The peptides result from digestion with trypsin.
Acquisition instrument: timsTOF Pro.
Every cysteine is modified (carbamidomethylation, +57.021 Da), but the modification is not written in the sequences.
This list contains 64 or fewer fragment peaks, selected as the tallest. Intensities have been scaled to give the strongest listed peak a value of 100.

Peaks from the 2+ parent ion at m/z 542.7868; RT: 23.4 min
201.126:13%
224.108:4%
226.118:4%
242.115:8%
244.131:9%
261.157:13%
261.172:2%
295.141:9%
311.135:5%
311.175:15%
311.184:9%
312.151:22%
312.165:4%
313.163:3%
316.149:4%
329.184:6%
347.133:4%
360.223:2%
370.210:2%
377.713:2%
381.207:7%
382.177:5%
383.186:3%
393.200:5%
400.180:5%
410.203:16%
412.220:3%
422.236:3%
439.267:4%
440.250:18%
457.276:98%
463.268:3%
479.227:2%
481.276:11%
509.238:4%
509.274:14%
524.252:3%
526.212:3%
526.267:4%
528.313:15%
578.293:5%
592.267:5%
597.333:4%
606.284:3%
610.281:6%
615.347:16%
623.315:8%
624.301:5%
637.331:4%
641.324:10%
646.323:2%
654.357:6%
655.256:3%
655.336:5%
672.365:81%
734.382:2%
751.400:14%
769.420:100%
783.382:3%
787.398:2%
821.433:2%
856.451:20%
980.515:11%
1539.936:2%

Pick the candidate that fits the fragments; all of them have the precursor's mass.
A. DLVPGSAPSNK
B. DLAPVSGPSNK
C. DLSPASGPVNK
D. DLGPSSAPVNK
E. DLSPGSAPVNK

E = DLSPGSAPVNK. b and y ion matches: 2 for A, 2 for B, 7 for C, 7 for D and 9 for E.

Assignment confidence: 0.99
Marked peaks: 261.157 (y2), 360.223 (y3), 457.276 (y4), 528.313 (y5), 615.347 (y6), 672.365 (y7), 769.420 (y8), 856.451 (y9), 316.149 (b3), 244.131 (y2-NH3), 439.267 (y4-H2O), 440.250 (y4-NH3), 597.333 (y6-H2O), 654.357 (y7-H2O), 655.336 (y7-NH3), 751.400 (y8-H2O), 610.281 (b7-H2O), 201.126 (a2), 242.115 (int. SPG), 410.203 (int. PGSAP), 509.274 (int. PGSAPV)